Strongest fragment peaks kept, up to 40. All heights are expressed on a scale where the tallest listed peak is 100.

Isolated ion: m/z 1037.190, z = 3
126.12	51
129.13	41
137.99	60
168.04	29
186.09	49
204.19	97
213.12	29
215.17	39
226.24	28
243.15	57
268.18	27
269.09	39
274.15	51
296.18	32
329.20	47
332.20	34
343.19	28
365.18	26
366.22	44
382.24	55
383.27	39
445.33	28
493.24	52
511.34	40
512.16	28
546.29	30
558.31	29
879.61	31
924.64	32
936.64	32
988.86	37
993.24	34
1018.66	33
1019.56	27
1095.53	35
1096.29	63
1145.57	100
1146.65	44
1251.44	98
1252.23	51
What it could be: no peptide assigned

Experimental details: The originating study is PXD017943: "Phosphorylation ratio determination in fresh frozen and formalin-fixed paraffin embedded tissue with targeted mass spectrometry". This one is from Homo sapiens. Sample details: material: fresh frozen brain tissue; clinical group: normal brain. The instrument was Orbitrap Fusion Lumos. Fragment tolerance: 0.5 m/z.